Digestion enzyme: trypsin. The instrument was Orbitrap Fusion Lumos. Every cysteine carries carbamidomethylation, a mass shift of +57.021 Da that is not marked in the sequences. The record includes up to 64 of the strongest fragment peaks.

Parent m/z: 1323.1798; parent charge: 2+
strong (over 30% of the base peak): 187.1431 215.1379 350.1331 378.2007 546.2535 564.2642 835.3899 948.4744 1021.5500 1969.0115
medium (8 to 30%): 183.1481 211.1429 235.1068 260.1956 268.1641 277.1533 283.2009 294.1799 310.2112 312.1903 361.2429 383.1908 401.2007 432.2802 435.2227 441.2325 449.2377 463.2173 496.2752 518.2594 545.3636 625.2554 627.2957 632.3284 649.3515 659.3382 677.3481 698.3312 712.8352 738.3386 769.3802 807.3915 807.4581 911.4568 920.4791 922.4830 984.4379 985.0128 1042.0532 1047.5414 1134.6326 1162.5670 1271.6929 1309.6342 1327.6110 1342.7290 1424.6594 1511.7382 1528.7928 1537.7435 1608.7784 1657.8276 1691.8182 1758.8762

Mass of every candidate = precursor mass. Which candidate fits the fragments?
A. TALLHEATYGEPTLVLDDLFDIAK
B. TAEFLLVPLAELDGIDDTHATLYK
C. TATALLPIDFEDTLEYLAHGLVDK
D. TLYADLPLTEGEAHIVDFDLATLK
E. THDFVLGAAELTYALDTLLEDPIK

D, peptide TLYADLPLTEGEAHIVDFDLATLK.

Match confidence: 99%
Fragment matches:
| m/z | ion |
|---|---|
| 183.1481 | LP-CO internal |
| 187.1431 | a2 |
| 211.1429 | LP internal |
| 215.1379 | b2 |
| 235.1068 | YA internal |
| 260.1956 | y2 |
| 277.1533 | LY internal |
| 294.1799 | PLT-H2O internal |
| 312.1903 | PLT internal |
| 350.1331 | YAD internal |
| 361.2429 | y3 |
| 378.2007 | b3 |
| 401.2007 | LTEG internal |
| 432.2802 | y4 |
| 441.2325 | PLTE internal |
| 449.2377 | b4 |
| 463.2173 | LYAD internal |
| 545.3636 | y5 |
| 546.2535 | b5-H2O |
| 564.2642 | b5 |
| 627.2957 | PLTEGE internal |
| 649.3515 | a6 |
| 659.3382 | b6-H2O |
| 677.3481 | b6 |
| 807.4581 | y7 |
| 922.4830 | y8 |
| 985.0128 | y18++ |
| 1021.5500 | y9 |
| 1134.6326 | y10 |
| 1271.6929 | y11 |
| 1342.7290 | y12 |
| 1511.7382 | b14 |
| 1528.7928 | y14 |
| 1657.8276 | y15 |
| 1758.8762 | y16 |
| 1969.0115 | y18 |